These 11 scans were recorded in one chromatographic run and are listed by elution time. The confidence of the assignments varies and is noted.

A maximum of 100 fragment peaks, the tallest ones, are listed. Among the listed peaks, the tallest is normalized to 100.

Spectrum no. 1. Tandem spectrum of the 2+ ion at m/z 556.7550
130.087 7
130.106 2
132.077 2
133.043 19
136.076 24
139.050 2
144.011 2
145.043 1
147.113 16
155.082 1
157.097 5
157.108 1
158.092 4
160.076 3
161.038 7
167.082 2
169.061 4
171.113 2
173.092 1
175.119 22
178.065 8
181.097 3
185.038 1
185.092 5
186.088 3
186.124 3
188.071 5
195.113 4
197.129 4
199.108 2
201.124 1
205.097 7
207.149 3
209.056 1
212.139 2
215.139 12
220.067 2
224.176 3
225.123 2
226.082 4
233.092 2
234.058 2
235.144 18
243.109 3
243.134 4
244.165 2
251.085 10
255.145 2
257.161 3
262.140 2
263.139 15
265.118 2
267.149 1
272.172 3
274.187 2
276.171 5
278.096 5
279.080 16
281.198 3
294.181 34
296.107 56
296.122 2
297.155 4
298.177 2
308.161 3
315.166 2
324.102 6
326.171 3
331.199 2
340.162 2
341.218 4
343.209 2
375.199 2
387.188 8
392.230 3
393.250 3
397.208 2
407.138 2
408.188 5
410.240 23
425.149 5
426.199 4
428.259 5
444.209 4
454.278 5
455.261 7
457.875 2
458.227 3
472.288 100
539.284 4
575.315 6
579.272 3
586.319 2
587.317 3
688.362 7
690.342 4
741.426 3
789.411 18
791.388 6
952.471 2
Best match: C(cam)YTTDPTVR
Conf.: 99%
Molecular formula: C46H73N13O17S; Monoisotopic mass: 1111.4968 Da; Bond coverage: 7 of 8; Protein match: Prothrombin (F2, F7BFJ1); Precursor neutral mass: 1111.495 Da; Order taken from the database: P6-T7
Ion assignments: a1 133.043 | Y immonium 136.076 | y1-H2O 157.108 | y1-NH3 158.092 | internal PT-CO 171.113 | y1 175.119 | internal PT-H2O 181.097 | internal PT 199.108 | internal TV 201.124 | y2-NH3 257.161 | internal YT 265.118 | y2 274.187 | a2 296.107 | internal PTV 298.177 | b2 324.102 | b3-H2O 407.138 | b3 425.149 | y4-H2O 454.278 | y4-NH3 455.261 | y4 472.288 | y5 587.317 | y6 688.362 | y7 789.411 | y8 952.471

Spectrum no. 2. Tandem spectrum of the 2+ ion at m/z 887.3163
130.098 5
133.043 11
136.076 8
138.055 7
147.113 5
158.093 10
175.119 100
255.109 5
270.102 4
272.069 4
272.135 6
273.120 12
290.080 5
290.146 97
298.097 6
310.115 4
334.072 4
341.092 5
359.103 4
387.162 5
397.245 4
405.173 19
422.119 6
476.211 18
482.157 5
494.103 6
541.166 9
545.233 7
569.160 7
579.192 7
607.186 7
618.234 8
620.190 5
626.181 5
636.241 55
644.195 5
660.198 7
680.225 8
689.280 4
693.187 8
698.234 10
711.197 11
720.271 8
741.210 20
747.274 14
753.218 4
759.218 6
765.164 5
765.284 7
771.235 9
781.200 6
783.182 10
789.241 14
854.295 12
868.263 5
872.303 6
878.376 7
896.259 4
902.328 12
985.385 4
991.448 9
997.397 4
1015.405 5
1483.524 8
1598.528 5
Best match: EC(cam)C(cam)HGDLLEC(cam)ADDR with an aluminium ion in place of three protons (+23.958 Da); the site is not settled
Conf.: 90%
Precursor neutral mass: 1772.618 Da
Ion assignments: C(cam) immonium 133.043 | y1-NH3 158.093 | y1 175.119 | internal C(cam)H-CO 270.102 | b2-H2O 272.069 | y2-H2O 272.135 | y2-NH3 273.120 | b2 290.080 | y2 290.146 | internal C(cam)H 298.097 | internal HGD 310.115 | y3-H2O 387.162 | y3 405.173 | a3 422.119 | y4 476.211 | b4-H2O 569.160 | y5-H2O 618.234 | b5-H2O 626.181 | y5 636.241 | b5 644.195 | b6-H2O 741.210 | b6 759.218 | y6-H2O 771.235 | y6 789.241 | b7-H2O 854.295 | b7 872.303 | y7 902.328 | b8 985.385 | y8-H2O 997.397 | y8 1015.405

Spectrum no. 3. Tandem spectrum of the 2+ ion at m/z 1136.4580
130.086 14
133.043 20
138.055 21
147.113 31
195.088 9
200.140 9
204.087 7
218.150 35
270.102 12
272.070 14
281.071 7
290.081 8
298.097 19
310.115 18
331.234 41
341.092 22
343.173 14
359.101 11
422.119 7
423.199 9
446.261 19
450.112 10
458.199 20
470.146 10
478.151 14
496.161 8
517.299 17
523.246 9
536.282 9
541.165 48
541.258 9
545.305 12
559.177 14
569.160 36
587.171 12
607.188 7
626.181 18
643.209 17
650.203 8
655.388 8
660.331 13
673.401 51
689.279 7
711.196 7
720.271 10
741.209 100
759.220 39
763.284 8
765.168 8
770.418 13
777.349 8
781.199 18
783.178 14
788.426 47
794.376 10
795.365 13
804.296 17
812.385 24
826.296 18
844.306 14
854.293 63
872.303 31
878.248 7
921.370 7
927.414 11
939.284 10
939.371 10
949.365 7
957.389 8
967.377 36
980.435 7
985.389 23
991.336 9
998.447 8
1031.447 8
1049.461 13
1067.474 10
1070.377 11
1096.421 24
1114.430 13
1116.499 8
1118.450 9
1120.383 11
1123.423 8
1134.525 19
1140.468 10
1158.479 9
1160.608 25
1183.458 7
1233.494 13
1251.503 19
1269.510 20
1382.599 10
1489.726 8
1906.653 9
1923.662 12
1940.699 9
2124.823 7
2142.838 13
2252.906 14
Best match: EC(cam)C(cam)HGDLLEC(cam)ADDRADLAK, carrying an aluminium ion in place of three protons (+23.958 Da) at an undetermined site
Conf.: 90%
Precursor neutral mass: 2270.901 Da
Ion assignments: y1-NH3 130.086 | C(cam) immonium 133.043 | y1 147.113 | internal HG 195.088 | y2-H2O 200.140 | y2 218.150 | internal C(cam)H-CO 270.102 | b2-H2O 272.070 | b2 290.081 | internal C(cam)H 298.097 | internal HGD 310.115 | y3 331.234 | internal DRA 343.173 | a3 422.119 | internal HGDL 423.199 | y4 446.261 | b3 450.112 | internal DRAD 458.199 | internal C(cam)HGD 470.146 | y5 517.299 | a4 559.177 | b4-H2O 569.160 | b4 587.171 | b5-H2O 626.181 | y6-H2O 655.388 | y6 673.401 | b6-H2O 741.209 | b6 759.220 | y7-H2O 770.418 | y7 788.426 | a7 844.306 | b7-H2O 854.293 | b7 872.303 | y8 927.414 | a8 957.389 | b8-H2O 967.377 | y9-H2O 980.435 | b8 985.389 | y9 998.447 | b9-H2O 1096.421 | b9 1114.430 | y10-H2O 1140.468 | y10 1158.479 | y11-H2O 1269.510 | y12-H2O 1382.599 | b16-H2O 1923.662

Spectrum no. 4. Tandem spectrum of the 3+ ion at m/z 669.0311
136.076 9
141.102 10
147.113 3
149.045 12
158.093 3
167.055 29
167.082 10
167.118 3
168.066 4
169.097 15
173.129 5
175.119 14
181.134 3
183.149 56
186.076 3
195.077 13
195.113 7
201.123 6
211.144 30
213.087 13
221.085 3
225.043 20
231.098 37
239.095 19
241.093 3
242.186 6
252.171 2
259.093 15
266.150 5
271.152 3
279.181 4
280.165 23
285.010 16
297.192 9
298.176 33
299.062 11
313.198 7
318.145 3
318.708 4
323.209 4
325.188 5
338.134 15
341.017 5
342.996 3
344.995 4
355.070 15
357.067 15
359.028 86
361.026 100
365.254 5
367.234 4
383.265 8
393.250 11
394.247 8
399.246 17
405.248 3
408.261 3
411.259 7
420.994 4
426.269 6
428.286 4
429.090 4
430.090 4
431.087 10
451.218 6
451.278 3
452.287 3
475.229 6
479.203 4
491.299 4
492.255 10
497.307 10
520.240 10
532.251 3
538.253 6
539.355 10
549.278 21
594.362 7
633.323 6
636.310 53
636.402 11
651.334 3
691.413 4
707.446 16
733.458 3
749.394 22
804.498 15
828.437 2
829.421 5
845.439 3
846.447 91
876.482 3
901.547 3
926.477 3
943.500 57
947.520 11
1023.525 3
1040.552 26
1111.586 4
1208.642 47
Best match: EEPLSLKPAPPPISGPGYR
Conf.: 99%
Molecular formula: C92H145N23O27; Monoisotopic mass: 2004.0680 Da; Bond coverage: 11 of 18; Protein match: Fibrinogen beta chain (FGB, F6PH38); Precursor neutral mass: 2004.071 Da; Order taken from the database: P3-K7, P16-Y18
Ion assignments: Y immonium 136.076 | y1-NH3 158.093 | y1 175.119 | a2 231.098 | b2 259.093 | internal PAP 266.150 | internal PLS-H2O 280.165 | internal KPA 297.192 | internal PLS 298.176 | internal PGY 318.145 | b3-H2O 338.134 | internal KPAP 394.247 | internal PPPI 405.248 | internal PLSL 411.259 | internal SLKP 426.269 | b4-H2O 451.218 | y4-NH3 475.229 | y4 492.255 | y5-NH3 532.251 | b5-H2O 538.253 | internal PLSLK 539.355 | y5 549.278 | y6 636.310 | b6-H2O 651.334 | y7 749.394 | y8-H2O 828.437 | y8-NH3 829.421 | y8 846.447 | b8-H2O 876.482 | y9-NH3 926.477 | y9 943.500 | b9-H2O 947.520 | y10-NH3 1023.525 | y10 1040.552 | y11 1111.586 | y12 1208.642

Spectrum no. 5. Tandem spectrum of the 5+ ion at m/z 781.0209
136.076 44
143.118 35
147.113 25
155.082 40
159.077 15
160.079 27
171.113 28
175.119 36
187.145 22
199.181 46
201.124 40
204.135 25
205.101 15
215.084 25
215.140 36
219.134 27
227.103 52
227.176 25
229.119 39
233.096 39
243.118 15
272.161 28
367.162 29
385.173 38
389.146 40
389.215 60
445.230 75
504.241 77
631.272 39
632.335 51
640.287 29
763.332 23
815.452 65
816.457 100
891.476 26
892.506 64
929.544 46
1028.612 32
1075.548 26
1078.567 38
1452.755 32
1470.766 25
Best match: EVVPRPHPGVTEATITGLEPGTEYTIQVIAIKN(deam)NQK
Conf.: 60%
Competing matches: EVVPRPHPGVTEATITGLEPGTEYTIQVIAIKNNQ(deam)K - 10%; EVVPRPHPGVTEATITGLEPGTEYTIQVIAIKNN(deam)QK - 10%
Positional isomers that this scan does not fully resolve.
Protein match: Fibronectin (FN1, Q28377); Precursor neutral mass: 3900.068 Da
Ion assignments for the leading candidate: Y immonium 136.076 | y1 147.113 | a2 201.124 | b2 229.119 | internal ITG 272.161 | internal EPGT 385.173 | y3 389.215 | y4 504.241 | y5 632.335 | b7 815.452 | y7 816.457 | y8 929.544 | y9 1028.612 | b14-H2O 1452.755 | b14 1470.766

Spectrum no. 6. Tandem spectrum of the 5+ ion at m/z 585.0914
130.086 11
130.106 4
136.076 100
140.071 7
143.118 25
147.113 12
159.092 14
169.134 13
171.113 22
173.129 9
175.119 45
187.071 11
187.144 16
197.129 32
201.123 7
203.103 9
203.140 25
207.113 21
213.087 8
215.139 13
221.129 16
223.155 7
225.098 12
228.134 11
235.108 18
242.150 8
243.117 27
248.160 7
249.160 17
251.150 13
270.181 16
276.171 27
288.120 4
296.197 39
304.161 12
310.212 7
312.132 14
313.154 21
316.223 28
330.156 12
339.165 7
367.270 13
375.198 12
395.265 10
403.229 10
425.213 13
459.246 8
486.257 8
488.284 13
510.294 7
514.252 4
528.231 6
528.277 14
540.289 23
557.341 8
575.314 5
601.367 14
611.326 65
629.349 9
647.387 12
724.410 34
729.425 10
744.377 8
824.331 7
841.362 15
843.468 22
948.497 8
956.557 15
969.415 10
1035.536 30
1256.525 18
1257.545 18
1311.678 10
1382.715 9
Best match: (cam)-NWRDPDQTEGLGLAYLSSHIAHVER
Conf.: 70%
Precursor neutral mass: 2920.421 Da
Ion assignments: Y immonium 136.076 | W immonium 159.092 | y1 175.119 | internal GLG 228.134 | internal GLA 242.150 | internal TEG 288.120 | y2 304.161 | internal SSH 312.132 | a2 330.156 | y3 403.229 | internal LSSH 425.213 | internal HIAH 459.246 | a3 486.257 | b3 514.252 | y4 540.289 | y5 611.326 | y6 724.410 | b6-NH3 824.331 | b6 841.362 | y8 948.497 | b7 969.415 | y9 1035.536 | b10 1256.525 | y11 1311.678 | y12 1382.715

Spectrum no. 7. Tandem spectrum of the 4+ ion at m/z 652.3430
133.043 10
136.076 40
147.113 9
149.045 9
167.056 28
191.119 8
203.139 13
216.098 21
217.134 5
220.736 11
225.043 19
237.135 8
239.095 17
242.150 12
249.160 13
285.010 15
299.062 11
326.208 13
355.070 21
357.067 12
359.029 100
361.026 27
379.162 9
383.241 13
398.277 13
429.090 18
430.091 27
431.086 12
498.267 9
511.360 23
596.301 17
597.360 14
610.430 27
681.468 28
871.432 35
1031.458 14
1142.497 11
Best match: KGLVLVAFSQYLQQC(cam)PFEDHVK
Conf.: 90%
Molecular formula: C120H184N30O33S; Monoisotopic mass: 2605.3363 Da; Bond coverage: 9 of 21; Protein match: Albumin (ALB, P35747); Precursor neutral mass: 2605.343 Da; Order taken from the database: K1-V4, F8-Q14, P16-E18, H20-V21
Ion assignments: C(cam) immonium 133.043 | Y immonium 136.076 | y1 147.113 | internal SQY 379.162 | y3 383.241 | b4 398.277 | y4 498.267 | b5 511.360 | b6 610.430 | b7 681.468 | y7 871.432 | y8 1031.458 | y9-NH3 1142.497

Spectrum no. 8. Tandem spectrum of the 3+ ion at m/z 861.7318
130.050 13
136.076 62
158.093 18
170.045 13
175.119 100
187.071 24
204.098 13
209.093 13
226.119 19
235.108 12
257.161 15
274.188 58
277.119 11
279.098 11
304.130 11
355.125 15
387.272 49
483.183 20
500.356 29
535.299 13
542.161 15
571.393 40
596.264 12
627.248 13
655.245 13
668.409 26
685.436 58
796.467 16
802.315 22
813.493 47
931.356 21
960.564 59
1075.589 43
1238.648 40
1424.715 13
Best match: KNC(cam)DLFEEVGEYDFQNALIVR plus an aluminium ion in place of three protons (+23.958 Da), site not determined
Conf.: 90%
Protein match: Albumin (ALB, P35747); Precursor neutral mass: 2582.174 Da
Ion assignments: Y immonium 136.076 | y1-NH3 158.093 | y1 175.119 | internal GE 187.071 | b2-NH3 226.119 | y2-NH3 257.161 | y2 274.188 | internal FE 277.119 | internal YD 279.098 | y3 387.272 | y4 500.356 | b4 542.161 | y5 571.393 | a5 627.248 | b5 655.245 | y6-NH3 668.409 | y6 685.436 | y7-NH3 796.467 | b6 802.315 | y7 813.493 | b7 931.356 | y8 960.564 | y9 1075.589 | y10 1238.648 | y12 1424.715

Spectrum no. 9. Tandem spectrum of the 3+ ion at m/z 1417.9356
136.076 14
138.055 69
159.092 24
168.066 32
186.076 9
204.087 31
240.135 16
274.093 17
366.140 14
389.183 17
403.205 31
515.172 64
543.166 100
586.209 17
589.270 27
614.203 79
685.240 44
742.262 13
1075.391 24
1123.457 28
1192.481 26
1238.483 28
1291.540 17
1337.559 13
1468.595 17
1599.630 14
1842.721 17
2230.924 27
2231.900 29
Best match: C(pyrocam)FDHAAGTSYVVGETWEKPYQGWMMVDC(cam)TC(cam)LGEGNGR
Conf.: 35%
Precursor neutral mass: 4250.785 Da
Ion assignments: Y immonium 136.076 | W immonium 159.092 | internal PYQ 389.183 | y4 403.205 | a4 515.172 | b4 543.166 | a5 586.209 | y6 589.270 | b5 614.203 | b6 685.240 | b7 742.262 | b10-H2O 1075.391 | y10 1123.457 | b11 1192.481 | y11 1238.483 | b12 1291.540 | y12 1337.559 | y13 1468.595 | y14 1599.630 | y16 1842.721 | y19 2230.924

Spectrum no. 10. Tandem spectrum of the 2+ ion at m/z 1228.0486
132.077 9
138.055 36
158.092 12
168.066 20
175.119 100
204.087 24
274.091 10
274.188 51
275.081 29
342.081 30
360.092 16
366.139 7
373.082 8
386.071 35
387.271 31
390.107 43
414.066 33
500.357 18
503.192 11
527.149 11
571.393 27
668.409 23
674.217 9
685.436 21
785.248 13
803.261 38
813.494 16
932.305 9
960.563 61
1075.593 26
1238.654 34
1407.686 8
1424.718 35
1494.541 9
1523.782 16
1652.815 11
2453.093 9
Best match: NC(cam)DLFEEVGEYDFQNALIVR with an aluminium ion in place of three protons (+23.958 Da) (unlocalised)
Conf.: 90%
Protein match: Albumin (ALB, P35747); Precursor neutral mass: 2454.083 Da
Ion assignments: y1-NH3 158.092 | y1 175.119 | y2 274.188 | b2 275.081 | a3 386.071 | y3 387.271 | b3 414.066 | y4 500.357 | b4 527.149 | y5 571.393 | y6-NH3 668.409 | b5 674.217 | y6 685.436 | b6-H2O 785.248 | b6 803.261 | y7 813.494 | b7 932.305 | y8 960.563 | y9 1075.593 | y10 1238.654 | y12-NH3 1407.686 | y12 1424.718 | y13 1523.782 | y14 1652.815

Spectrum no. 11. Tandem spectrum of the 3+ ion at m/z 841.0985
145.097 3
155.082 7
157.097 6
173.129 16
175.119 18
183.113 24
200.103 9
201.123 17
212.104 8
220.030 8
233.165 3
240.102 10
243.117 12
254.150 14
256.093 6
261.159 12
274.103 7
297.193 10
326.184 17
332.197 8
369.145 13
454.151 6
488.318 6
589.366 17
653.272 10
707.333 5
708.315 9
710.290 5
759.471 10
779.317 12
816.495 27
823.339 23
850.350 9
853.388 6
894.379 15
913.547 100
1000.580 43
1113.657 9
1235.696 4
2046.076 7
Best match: VTASDPLDALGSEGALSPGGLTSLLR with an aluminium ion in place of three protons (+23.958 Da); the site is not settled
Conf.: 40%
Precursor neutral mass: 2520.274 Da
Ion assignments: internal PG 155.082 | a2 173.129 | y1 175.119 | b2-H2O 183.113 | b2 201.123 | internal PGG 212.104 | b3-H2O 254.150 | internal GSE-H2O 256.093 | internal GSE 274.103 | y4 488.318 | y5 589.366 | b7 708.315 | y7 759.471 | y8 816.495 | b8 823.339 | b9 894.379 | y9 913.547 | y10 1000.580 | y11 1113.657

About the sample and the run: The sample analysed here came from Equus caballus. The protease here was trypsin. Run on Q Exactive.